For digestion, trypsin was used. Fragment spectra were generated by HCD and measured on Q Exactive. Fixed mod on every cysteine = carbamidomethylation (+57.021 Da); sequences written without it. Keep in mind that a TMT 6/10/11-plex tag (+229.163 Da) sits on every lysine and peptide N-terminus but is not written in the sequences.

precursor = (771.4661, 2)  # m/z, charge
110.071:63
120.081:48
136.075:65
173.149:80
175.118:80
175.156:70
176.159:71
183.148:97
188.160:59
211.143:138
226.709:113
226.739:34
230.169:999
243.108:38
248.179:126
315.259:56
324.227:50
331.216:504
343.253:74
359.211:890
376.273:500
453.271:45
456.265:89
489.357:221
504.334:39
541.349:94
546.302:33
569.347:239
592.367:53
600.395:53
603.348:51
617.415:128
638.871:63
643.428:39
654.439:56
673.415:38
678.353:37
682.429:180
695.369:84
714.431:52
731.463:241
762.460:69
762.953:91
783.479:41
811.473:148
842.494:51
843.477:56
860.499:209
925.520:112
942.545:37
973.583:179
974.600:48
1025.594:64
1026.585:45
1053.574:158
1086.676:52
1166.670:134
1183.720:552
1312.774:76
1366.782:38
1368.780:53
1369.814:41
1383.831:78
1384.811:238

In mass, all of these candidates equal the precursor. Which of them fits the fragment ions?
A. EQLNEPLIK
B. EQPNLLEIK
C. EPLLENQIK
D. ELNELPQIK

C
Ion types: b and y; matched: 8 for A, 9 for B, 17 for C and 9 for D.

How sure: 99%
Annotation: 230.169 (cleaved tag); 359.211 (b_1); 1183.720 (y_8); 331.216 (a_1); 376.273 (y_1); 731.463 (y_4); 569.347 (b_3); 489.357 (y_2); 860.499 (y_5); 682.429 (b_4); 973.583 (y_6); 1053.574 (b_7); 811.473 (b_5); 211.143 (int. PL); 1166.670 (b_8); 617.415 (y_3); 925.520 (b_6); 183.148 (int. PL-CO); 541.349 (a_3); 762.953 (precursor-NH3^2); 456.265 (b_2); 695.369 (int. PLLENQ); 762.460 (precursor-H2O^2); 654.439 (a_4); 843.477 (y_5-NH3); 600.395 (y_3-NH3); 592.367 (y_8^2); 714.431 (y_4-NH3); 1086.676 (y_7); 842.494 (y_5-H2O); 324.227 (int. PLL); 974.600 (y_6 M+1); 453.271 (int. PLLE); 783.479 (a_5); 243.108 (int. NQ)